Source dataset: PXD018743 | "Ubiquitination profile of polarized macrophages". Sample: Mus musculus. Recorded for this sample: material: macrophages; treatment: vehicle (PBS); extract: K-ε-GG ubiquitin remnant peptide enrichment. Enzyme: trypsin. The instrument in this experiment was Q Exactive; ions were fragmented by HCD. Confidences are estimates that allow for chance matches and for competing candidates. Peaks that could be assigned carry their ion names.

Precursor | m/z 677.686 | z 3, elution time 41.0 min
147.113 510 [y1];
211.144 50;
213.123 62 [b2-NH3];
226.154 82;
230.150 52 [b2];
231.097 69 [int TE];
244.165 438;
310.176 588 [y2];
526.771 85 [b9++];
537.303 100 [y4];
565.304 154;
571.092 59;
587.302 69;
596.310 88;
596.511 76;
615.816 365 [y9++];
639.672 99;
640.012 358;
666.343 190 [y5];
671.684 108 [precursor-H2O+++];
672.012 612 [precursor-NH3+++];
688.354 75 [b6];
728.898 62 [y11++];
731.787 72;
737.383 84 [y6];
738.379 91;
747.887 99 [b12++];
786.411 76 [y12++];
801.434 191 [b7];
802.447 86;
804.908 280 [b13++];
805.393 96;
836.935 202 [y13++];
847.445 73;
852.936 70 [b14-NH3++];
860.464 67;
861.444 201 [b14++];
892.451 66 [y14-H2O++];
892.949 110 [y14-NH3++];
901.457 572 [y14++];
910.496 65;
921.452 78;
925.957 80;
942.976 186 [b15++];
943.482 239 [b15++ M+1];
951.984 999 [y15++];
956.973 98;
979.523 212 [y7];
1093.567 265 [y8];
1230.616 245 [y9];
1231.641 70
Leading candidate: KTETDLLHNK(gg)AENIYK (almost certain)
PTMs: a diglycine remnant of ubiquitin on K10
Explained intensity: 75%
Backbone bonds with an ion: 15 of 15
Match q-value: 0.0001
Organism: Mus musculus
Neutral mass: 2030.036 Da
Residues the ladder does not order: none